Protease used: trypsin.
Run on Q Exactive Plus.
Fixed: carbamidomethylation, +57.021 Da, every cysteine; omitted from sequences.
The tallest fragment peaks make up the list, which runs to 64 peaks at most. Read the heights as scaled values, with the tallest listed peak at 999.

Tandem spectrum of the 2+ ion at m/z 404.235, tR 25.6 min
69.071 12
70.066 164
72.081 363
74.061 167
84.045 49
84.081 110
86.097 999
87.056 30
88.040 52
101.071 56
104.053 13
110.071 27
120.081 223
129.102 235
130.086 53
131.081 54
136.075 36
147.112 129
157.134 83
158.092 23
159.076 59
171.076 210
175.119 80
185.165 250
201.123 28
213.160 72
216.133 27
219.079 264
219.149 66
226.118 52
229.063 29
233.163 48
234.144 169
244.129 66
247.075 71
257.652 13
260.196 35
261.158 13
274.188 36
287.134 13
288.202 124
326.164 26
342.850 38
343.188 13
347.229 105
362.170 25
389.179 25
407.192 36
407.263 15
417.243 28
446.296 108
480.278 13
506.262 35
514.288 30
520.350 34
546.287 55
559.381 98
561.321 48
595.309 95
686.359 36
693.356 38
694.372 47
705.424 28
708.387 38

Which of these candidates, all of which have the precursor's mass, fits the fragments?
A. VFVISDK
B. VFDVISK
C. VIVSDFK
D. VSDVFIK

B, which is VFDVISK. The counts of b and y ions that match are 3 for A, 7 for B, 5 for C and 4 for D.

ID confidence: high, 99%
Interpreted peaks:
m/z 72.081: imm V
m/z 84.081: imm K-NH3
m/z 86.097: imm L/I
m/z 88.040: imm D
m/z 120.081: imm F
m/z 129.102: y1-H2O
m/z 130.086: y1-NH3
m/z 147.112: y1
m/z 185.165: int(VI-CO)
m/z 201.123: int(IS)
m/z 213.160: int(VI)
m/z 216.133: y2-H2O
m/z 219.149: a2
m/z 234.144: y2
m/z 347.229: y3
m/z 362.170: b3
m/z 446.296: y4
m/z 561.321: y5
m/z 708.387: y6